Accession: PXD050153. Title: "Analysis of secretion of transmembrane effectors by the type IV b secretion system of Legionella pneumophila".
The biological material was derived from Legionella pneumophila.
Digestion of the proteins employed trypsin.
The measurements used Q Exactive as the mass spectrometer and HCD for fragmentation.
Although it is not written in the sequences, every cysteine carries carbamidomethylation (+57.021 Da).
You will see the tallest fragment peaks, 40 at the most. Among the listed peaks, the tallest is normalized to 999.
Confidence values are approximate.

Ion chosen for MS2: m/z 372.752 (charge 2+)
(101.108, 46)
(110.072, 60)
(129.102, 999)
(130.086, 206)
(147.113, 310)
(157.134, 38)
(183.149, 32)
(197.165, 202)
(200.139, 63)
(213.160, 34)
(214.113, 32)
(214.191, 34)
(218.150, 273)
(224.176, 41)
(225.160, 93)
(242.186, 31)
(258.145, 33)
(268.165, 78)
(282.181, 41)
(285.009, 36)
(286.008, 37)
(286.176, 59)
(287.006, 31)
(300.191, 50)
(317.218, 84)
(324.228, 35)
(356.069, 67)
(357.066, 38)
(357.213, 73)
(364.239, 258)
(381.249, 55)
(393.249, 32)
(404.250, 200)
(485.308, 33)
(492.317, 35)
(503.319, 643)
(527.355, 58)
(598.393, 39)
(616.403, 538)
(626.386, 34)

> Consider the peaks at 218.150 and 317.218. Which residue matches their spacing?
The peaks are 99.068 apart, matching valine (V) with residue mass 99.068.

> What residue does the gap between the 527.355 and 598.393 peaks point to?
Measured gap 71.038 versus residue mass 71.037: a match to alanine (A).

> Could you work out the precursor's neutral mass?
It comes to 743.489 Da, via (m/z − 1.00728) × 2.

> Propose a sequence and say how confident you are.
KIVSVAK [99%]

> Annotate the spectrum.
129.102  y1-18
503.319  y5
616.403  y6
147.113  y1
218.150  y2
364.239  precursor-17(2+)
130.086  y1-17
404.250  y4
225.160  b2-17
317.218  y3
268.165  VSV-18 internal
357.213  VSVA internal
200.139  y2-18
286.176  VSV internal
527.355  b5
300.191  y3-17
101.108  a1
224.176  b2-18
598.393  b6
324.228  b3-17
213.160  IV internal
214.191  a2
258.145  SVA internal
485.308  y5-18
242.186  b2

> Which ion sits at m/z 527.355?
You are looking at b5 at m/z 527.355, which corresponds to the first 5 residues (KIVSV), charge 1+.